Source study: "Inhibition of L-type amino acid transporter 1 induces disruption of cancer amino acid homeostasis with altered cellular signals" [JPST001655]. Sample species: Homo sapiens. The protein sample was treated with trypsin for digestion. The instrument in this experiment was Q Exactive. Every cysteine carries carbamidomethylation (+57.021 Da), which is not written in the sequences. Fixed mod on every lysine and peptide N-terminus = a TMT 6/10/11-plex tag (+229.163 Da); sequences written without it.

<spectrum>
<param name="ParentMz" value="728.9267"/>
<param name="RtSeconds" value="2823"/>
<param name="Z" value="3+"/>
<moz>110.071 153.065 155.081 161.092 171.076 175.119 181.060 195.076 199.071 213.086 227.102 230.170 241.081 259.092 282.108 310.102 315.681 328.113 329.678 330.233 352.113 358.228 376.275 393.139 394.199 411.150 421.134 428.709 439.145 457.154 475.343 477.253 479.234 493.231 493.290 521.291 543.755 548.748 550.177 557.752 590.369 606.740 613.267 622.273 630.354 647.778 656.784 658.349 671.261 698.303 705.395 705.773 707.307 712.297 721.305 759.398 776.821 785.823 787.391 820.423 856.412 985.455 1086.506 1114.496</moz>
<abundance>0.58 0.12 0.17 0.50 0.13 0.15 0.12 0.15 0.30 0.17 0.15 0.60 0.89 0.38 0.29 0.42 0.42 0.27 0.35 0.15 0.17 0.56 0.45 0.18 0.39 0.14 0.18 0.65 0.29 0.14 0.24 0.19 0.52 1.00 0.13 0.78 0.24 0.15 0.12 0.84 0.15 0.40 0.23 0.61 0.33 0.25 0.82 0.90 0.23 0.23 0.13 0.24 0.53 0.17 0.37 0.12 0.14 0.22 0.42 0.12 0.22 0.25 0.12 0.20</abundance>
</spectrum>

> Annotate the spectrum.
161.092,y2 +AA
358.228,b1 +Q
521.291,b2 +Y
658.349,b3 +H
329.678,b3++
787.391,b4 +E
394.199,b4++
606.740,b7++ +S[+79.9663]EE
671.261,b8++ +E
856.412,b5-H3PO4
428.709,b5-H3PO4++
985.455,b6-H3PO4
493.231,b6-H3PO4++
1114.496,b7-H3PO4
557.752,b7-H3PO4++
622.273,b8-H3PO4++
705.773,b9-H3PO4++
330.233,a1
630.354,a3
759.398,a4
241.081,EE-H2O internal
259.092,EE internal
110.071,imm(H)
230.170,intact tag

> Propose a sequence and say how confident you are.
QYHES[+79.9663]EEES[+79.9663]EEEEAA 99%

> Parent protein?
Probable RNA-binding protein EIF1AD (EIF1AD, Q8N9N8), residues 151 to 165.